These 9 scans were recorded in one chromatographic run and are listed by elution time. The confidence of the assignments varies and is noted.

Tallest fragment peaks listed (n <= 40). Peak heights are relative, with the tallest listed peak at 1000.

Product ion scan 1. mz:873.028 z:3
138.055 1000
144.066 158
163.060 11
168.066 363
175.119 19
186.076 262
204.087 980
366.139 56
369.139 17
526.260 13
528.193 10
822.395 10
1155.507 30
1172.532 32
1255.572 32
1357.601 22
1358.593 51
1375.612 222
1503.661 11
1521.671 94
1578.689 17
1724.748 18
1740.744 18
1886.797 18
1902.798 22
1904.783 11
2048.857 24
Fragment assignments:
| m/z | ion |
|---|---|
| 175.119 | y1 +R |
| 526.260 | y4 +STY |
| 369.139 | b3-NH3 |
| 138.055 | HexNAc fragment oxonium |
| 144.066 | HexNAc fragment oxonium |
| 168.066 | HexNAc-2H2O oxonium |
| 186.076 | HexNAc-H2O oxonium |
| 204.087 | HexNAc oxonium |
| 366.139 | HexHexNAc oxonium |
| 528.193 | Hex2HexNAc oxonium |
| 1172.532 | Y0 |
| 1375.612 | Y1 |
| 1521.671 | Y1+Fuc |
| 1578.689 | Y2 |
| 1724.748 | Y2+Fuc |
| 1740.744 | Y3 |
| 1902.798 | Y4 |
Putative IDs: {"QEQFN[Glycan:HexNAc4Hex3Fuc1]STYR": 0.90}
Bonds covered: 2 of 8

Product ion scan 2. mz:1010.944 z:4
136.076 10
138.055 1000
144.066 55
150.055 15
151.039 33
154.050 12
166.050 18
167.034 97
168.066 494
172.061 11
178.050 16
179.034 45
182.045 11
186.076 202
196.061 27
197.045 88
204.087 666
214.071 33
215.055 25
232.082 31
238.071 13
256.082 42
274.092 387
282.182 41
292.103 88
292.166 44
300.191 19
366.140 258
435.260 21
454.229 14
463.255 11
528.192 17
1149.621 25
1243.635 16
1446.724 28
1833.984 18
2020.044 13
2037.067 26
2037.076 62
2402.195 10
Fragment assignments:
| m/z | ion |
|---|---|
| 454.229 | y4 |
| 1243.635 | y12 |
| 300.191 | b3 +LSV |
| 463.255 | b4 +Y |
| 282.182 | b3-H2O |
| 435.260 | a4 |
| 138.055 | HexNAc fragment oxonium |
| 144.066 | HexNAc fragment oxonium |
| 168.066 | HexNAc-2H2O oxonium |
| 186.076 | HexNAc-H2O oxonium |
| 204.087 | HexNAc oxonium |
| 274.092 | NeuAc-H2O oxonium |
| 292.103 | NeuAc oxonium |
| 366.140 | HexHexNAc oxonium |
| 528.192 | Hex2HexNAc oxonium |
| 1833.984 | Y0 |
| 2037.067 | Y1 |
| 2402.195 | Y3 |
| 292.166 | int(YK) |
| 136.076 | immonium Y |
Putative IDs: {"LSVYKPLAGN[Glycan:HexNAc4Hex5NeuAc2]HSLYGSK with an M+2 precursor": 0.90}
Bonds covered: 4 of 16

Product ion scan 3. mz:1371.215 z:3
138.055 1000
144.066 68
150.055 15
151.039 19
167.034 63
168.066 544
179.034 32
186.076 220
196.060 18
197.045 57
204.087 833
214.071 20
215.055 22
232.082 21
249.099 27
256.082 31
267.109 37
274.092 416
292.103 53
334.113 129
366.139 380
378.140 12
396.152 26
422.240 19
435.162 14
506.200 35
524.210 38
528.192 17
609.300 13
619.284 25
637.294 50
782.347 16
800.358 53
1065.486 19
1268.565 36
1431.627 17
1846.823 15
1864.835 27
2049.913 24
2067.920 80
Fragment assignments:
| m/z | ion |
|---|---|
| 422.240 | y3 +FQK |
| 1065.486 | y9 |
| 267.109 | b2 +EH |
| 396.152 | b3 +E |
| 524.210 | b5 +GA |
| 637.294 | b6 +I |
| 800.358 | b7 +Y |
| 249.099 | b2-H2O |
| 378.140 | b3-H2O |
| 435.162 | b4-H2O |
| 506.200 | b5-H2O |
| 619.284 | b6-H2O |
| 782.347 | b7-H2O |
| 609.300 | a6 |
| 138.055 | HexNAc fragment oxonium |
| 144.066 | HexNAc fragment oxonium |
| 168.066 | HexNAc-2H2O oxonium |
| 186.076 | HexNAc-H2O oxonium |
| 204.087 | HexNAc oxonium |
| 274.092 | NeuAc-H2O oxonium |
| 292.103 | NeuAc oxonium |
| 366.139 | HexHexNAc oxonium |
| 528.192 | Hex2HexNAc oxonium |
| 1864.835 | Y0 |
| 2067.920 | Y1 |
Putative IDs: {"EHEGAIYPDN[Glycan:HexNAc5Hex4NeuAc2]TTDFQK with an M+1 precursor": 0.90}
Bonds covered: 6 of 15

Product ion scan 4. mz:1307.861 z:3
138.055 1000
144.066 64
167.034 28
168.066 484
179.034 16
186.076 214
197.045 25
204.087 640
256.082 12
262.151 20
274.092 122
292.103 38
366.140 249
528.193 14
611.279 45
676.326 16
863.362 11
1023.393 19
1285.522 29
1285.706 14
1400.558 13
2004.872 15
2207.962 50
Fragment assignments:
| m/z | ion |
|---|---|
| 262.151 | y2 +SR |
| 611.279 | y5 +GYE |
| 863.362 | y7 +HD |
| 1023.393 | y8 +C[Carbamidomethyl] |
| 1285.522 | y10 +YV |
| 1400.558 | y11 +D |
| 138.055 | HexNAc fragment oxonium |
| 144.066 | HexNAc fragment oxonium |
| 168.066 | HexNAc-2H2O oxonium |
| 186.076 | HexNAc-H2O oxonium |
| 204.087 | HexNAc oxonium |
| 366.140 | HexHexNAc oxonium |
| 528.193 | Hex2HexNAc oxonium |
| 2004.872 | Y0 |
| 2207.962 | Y1 |
Putative IDs: {"LNYTLDYVC[Carbamidomethyl]HDGYESR carrying about 1915 Da of N-glycan of unsettled composition, taking the precursor as the M+2 isotope peak": 0.90}

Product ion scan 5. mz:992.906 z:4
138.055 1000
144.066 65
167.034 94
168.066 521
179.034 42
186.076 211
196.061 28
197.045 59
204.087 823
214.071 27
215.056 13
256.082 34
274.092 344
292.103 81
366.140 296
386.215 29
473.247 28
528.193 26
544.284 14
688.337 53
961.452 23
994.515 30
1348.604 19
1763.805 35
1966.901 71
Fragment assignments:
| m/z | ion |
|---|---|
| 386.215 | y4 |
| 473.247 | y5 +S |
| 544.284 | y6 +A |
| 688.337 | y8 +GS |
| 961.452 | y10 +C[Carbamidomethyl]I |
| 1348.604 | y13 +C[Carbamidomethyl]NL |
| 138.055 | HexNAc fragment oxonium |
| 144.066 | HexNAc fragment oxonium |
| 168.066 | HexNAc-2H2O oxonium |
| 186.076 | HexNAc-H2O oxonium |
| 204.087 | HexNAc oxonium |
| 274.092 | NeuAc-H2O oxonium |
| 292.103 | NeuAc oxonium |
| 366.140 | HexHexNAc oxonium |
| 528.193 | Hex2HexNAc oxonium |
| 1763.805 | Y0 |
| 1966.901 | Y1 |
Putative IDs: {"NSTLC[Carbamidomethyl]NLC[Carbamidomethyl]IGSASGPGR, carrying an N-glycan of composition HexNAc4Hex5NeuAc2 (+2204.772 Da) at an undetermined site": 0.90}

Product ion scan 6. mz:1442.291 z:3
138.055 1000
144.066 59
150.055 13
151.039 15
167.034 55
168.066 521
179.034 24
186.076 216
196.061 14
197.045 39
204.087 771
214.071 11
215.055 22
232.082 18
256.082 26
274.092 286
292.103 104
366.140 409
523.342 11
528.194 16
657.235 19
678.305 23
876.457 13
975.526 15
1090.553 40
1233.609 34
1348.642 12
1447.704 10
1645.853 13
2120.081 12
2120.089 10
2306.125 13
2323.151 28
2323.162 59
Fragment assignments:
| m/z | ion |
|---|---|
| 876.457 | b9 |
| 975.526 | b10 +V |
| 1090.553 | b11 +D |
| 1645.853 | b17 |
| 138.055 | HexNAc fragment oxonium |
| 144.066 | HexNAc fragment oxonium |
| 168.066 | HexNAc-2H2O oxonium |
| 186.076 | HexNAc-H2O oxonium |
| 204.087 | HexNAc oxonium |
| 274.092 | NeuAc-H2O oxonium |
| 292.103 | NeuAc oxonium |
| 366.140 | HexHexNAc oxonium |
| 528.194 | Hex2HexNAc oxonium |
| 657.235 | HexHexNAcNeuAc oxonium |
| 2120.081 | Y0 |
| 2323.151 | Y1 |
Putative IDs: {"YKGTAGNALVDGASQLVGEN[Glycan:HexNAc4Hex5NeuAc2]R": 0.90}
Bonds covered: 4 of 20

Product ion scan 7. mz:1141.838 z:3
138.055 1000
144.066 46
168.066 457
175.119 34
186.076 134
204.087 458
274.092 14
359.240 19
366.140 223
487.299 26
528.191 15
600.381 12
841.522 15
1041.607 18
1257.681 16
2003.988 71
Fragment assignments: -
Putative IDs: no peptide assigned

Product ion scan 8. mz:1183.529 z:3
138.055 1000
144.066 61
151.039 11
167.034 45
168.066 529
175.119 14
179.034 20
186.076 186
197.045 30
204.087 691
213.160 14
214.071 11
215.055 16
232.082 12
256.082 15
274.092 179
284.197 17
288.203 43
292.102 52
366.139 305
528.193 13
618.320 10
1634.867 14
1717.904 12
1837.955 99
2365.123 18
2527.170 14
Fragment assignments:
| m/z | ion |
|---|---|
| 175.119 | y1 +R |
| 288.203 | y2 +L |
| 618.320 | y5 +SQD |
| 213.160 | b2 +VL |
| 284.197 | b3 +A |
| 138.055 | HexNAc fragment oxonium |
| 144.066 | HexNAc fragment oxonium |
| 168.066 | HexNAc-2H2O oxonium |
| 186.076 | HexNAc-H2O oxonium |
| 204.087 | HexNAc oxonium |
| 274.092 | NeuAc-H2O oxonium |
| 292.102 | NeuAc oxonium |
| 366.139 | HexHexNAc oxonium |
| 528.193 | Hex2HexNAc oxonium |
| 1634.867 | Y0 |
| 1837.955 | Y1 |
| 2365.123 | Y4 |
| 2527.170 | Y5 |
Putative IDs: {"VLAITYLN[Glycan:HexNAc4Hex5NeuAc1]ESQDLR": 0.90}
Bonds covered: 5 of 13

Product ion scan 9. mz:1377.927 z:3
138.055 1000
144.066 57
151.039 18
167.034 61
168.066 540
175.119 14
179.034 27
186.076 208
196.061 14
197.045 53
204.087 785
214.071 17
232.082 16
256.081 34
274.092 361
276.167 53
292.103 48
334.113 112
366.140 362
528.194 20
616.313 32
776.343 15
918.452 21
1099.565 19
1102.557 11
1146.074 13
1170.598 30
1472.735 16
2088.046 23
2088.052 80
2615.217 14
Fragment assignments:
| m/z | ion |
|---|---|
| 175.119 | y1 +R |
| 276.167 | y2 +T |
| 616.313 | b5 |
| 776.343 | b6 +C[Carbamidomethyl] |
| 1099.565 | b9 +PLL |
| 1170.598 | b10 +A |
| 138.055 | HexNAc fragment oxonium |
| 144.066 | HexNAc fragment oxonium |
| 168.066 | HexNAc-2H2O oxonium |
| 186.076 | HexNAc-H2O oxonium |
| 204.087 | HexNAc oxonium |
| 274.092 | NeuAc-H2O oxonium |
| 292.103 | NeuAc oxonium |
| 366.140 | HexHexNAc oxonium |
| 528.194 | Hex2HexNAc oxonium |
| 1146.074 | Y2++ |
| 2088.046 | Y1 |
| 2615.217 | Y4 |
Putative IDs: {"KVC[Carbamidomethyl]LDC[Carbamidomethyl]PLLAPLN[Glycan:HexNAc5Hex4NeuAc2]DTR with an M+1 precursor": 0.90}
Bonds covered: 6 of 15

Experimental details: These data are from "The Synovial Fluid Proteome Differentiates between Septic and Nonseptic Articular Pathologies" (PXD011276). The analysed material came from Equus caballus. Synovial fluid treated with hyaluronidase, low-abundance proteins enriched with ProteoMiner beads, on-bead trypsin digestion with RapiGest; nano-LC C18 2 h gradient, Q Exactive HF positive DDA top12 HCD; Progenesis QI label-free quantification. The digestion used trypsin.